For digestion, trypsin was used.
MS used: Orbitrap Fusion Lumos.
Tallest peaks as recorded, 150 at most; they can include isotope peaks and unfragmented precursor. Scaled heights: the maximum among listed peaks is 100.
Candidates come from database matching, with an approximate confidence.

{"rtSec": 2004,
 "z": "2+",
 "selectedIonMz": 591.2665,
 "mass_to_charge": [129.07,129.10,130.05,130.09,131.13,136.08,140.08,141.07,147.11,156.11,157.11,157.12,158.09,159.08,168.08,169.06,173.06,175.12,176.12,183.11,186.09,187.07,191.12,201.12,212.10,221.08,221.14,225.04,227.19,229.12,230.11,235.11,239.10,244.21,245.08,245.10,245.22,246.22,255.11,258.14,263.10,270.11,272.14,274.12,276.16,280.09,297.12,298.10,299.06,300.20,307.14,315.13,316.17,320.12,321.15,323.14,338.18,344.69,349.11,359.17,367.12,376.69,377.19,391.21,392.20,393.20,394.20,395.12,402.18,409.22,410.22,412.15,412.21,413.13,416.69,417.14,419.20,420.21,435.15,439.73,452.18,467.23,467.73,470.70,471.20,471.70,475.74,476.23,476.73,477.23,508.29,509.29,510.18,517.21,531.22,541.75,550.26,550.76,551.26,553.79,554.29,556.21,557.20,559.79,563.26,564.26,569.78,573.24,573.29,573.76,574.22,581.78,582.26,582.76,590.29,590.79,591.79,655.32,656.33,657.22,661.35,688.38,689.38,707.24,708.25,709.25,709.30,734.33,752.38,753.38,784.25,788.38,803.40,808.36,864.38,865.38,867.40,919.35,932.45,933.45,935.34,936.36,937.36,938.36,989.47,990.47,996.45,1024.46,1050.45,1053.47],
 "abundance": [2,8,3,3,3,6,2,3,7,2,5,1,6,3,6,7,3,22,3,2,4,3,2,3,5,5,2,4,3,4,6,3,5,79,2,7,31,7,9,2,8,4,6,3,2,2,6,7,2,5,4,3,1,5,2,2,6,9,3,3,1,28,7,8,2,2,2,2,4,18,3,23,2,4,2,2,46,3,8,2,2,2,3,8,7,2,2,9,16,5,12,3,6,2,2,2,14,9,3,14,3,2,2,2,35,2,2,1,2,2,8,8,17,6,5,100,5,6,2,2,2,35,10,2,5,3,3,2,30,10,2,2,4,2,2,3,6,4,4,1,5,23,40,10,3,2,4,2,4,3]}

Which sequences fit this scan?
QGEDPM(+15.99)VAYR, near certain

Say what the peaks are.
175.12 -> y1, 338.18 -> y2, 409.22 -> y3, 508.29 -> y4, 655.32 -> y5, 752.38 -> y6, 376.69 -> y6++, 867.40 -> y7, 996.45 -> y8, 1053.47 -> y9, 186.09 -> b2, 315.13 -> b3, 157.11 -> y1-H2O, 321.15 -> y2-NH3, 391.21 -> y3-H2O, 392.20 -> y3-NH3, 688.38 -> y6-CH4SO, 344.69 -> y6-CH4SO++, 803.40 -> y7-CH4SO, 932.45 -> y8-CH4SO, 989.47 -> y9-CH4SO, 168.08 -> b2-H2O, 169.06 -> b2-NH3, 297.12 -> b3-H2O, 298.10 -> b3-NH3, 412.15 -> b4-H2O, 413.13 -> b4-NH3, 510.18 -> b5-NH3, 657.22 -> b6-NH3, 158.09 -> a2, 582.26 -> precursor-H2O++, 136.08 -> Imm-Y, 176.12 -> y1 isotope, 377.19 -> y6++ isotope, 410.22 -> y3 isotope, 509.29 -> y4 isotope, 582.76 -> precursor-H2O++ isotope, 656.33 -> y5 isotope, 689.38 -> y6-CH4SO isotope, 753.38 -> y6 isotope, 933.45 -> y8-CH4SO isotope, 990.47 -> y9-CH4SO isotope

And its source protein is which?
Uncharacterized protein (EHI_039330, C4M8C5), residues 495 to 504.

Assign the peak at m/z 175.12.
The peak at m/z 175.12 comes from y1, that is, the last residue (R), charge 1+.

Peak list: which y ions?
y1, y2, y3, y4, y5, y6, y7, y8 and y9.